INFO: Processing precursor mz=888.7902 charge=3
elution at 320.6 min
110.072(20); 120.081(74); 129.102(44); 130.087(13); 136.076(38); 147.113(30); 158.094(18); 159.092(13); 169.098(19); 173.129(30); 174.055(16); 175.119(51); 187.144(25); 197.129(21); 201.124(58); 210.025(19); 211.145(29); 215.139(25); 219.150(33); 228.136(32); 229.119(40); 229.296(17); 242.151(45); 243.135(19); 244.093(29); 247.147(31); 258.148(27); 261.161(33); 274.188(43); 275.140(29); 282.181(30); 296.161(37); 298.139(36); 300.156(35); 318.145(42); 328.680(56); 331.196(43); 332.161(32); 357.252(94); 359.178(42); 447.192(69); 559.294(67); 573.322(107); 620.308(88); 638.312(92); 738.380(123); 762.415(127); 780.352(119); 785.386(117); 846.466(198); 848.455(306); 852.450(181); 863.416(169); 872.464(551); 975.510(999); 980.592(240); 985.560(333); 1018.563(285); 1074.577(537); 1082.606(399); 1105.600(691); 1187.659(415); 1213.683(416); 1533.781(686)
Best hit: GVNALHVAAEM(+15.99)NDLDLLDALLESPK
Posterior probability: 90%
Mods: oxidation on M11; Calculated monoisotopic mass: 2663.3476 Da; Explained intensity: 19%; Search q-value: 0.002; Protein match: Ankyrin repeat-containing protein (BN1205_037610, A0A0F7V602); Residues: 33-57; Protein's organism: Toxoplasma gondii; Neutral mass: 2663.349 Da
Fragment ions:
imm H: 110.072
a2: 129.102
y1-NH3: 130.087
y1: 147.113
y3: 331.196
y5: 573.322
b8: 762.415
y8: 872.464
y9: 985.560
y11: 1213.683

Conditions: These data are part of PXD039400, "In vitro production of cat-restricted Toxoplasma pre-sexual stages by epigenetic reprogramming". The study covers Homo sapiens and Toxoplasma gondii RH. Experimental condition: strain: RH AP2XII-1 mAID / AP2XI-2 mAID; material: infected human foreskin fibroblast cells; genotype: AP2XII-1 and AP2XI-2 conditional double knockdown (auxin-inducible degron); treatment: indole-3-acetic acid (AP2 depletion); time: 48 h; medium: DMEM with 10% fetal bovine serum. The enzyme used for digestion was trypsin. Instrument | Q Exactive HF.